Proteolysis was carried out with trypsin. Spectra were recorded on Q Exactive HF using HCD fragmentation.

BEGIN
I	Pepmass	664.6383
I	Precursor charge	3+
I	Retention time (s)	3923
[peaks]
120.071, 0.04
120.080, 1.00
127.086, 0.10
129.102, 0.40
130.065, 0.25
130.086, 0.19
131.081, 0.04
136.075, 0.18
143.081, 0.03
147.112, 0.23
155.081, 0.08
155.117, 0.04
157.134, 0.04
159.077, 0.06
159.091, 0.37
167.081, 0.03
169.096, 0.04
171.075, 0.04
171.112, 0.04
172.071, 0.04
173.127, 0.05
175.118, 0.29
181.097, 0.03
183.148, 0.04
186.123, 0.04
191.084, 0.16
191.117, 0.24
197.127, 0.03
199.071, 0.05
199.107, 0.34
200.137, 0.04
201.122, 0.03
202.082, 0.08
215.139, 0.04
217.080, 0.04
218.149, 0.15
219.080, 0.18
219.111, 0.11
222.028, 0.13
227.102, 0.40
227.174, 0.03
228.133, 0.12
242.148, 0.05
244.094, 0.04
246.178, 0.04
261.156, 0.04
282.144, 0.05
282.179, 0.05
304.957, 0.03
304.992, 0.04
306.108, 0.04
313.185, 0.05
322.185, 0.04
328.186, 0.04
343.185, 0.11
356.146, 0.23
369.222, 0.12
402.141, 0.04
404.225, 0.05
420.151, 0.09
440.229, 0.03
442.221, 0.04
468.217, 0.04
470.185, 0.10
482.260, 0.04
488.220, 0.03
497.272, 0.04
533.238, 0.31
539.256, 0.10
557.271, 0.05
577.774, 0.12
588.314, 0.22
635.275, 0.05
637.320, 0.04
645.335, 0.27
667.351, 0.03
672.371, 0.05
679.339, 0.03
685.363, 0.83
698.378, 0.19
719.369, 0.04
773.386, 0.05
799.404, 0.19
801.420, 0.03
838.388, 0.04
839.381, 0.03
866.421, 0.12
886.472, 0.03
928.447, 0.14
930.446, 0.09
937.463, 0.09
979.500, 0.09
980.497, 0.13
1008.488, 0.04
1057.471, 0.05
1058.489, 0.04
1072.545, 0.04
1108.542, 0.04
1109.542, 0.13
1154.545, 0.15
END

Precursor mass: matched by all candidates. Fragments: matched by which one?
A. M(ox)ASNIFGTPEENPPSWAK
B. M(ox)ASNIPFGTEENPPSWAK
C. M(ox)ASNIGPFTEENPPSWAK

A, i.e. M(ox)ASNIFGTPEENPPSWAK. Matched b and y ions stand at 14 for A, 12 for B and 12 for C.

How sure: 0.99
Matched peaks:
120.080,imm(F)
129.102,y1-H2O
130.086,y1-NH3
131.081,internal-AS-CO
147.112,y1
155.081,b2-CH4SO
159.077,internal-AS
159.091,imm(W)
171.112,internal-TP-CO
181.097,internal-TP-H2O
191.084,a2
199.107,internal-TP
200.137,y2-H2O
201.122,y2-NH3
202.082,internal-SN
218.149,y2
219.080,b2
227.102,internal-PE
228.133,internal-NI
244.094,internal-EN
261.156,internal-IF
282.144,internal-PPS
306.108,b3
343.185,y6++
356.146,internal-PEE
402.141,b4-H2O
404.225,y3
420.151,b4
470.185,internal-PEEN
533.238,b5
539.256,internal-PPSWA
577.774,y10++
588.314,y5
667.351,y6-H2O
685.363,y6
799.404,y7
928.447,y8
1154.545,y10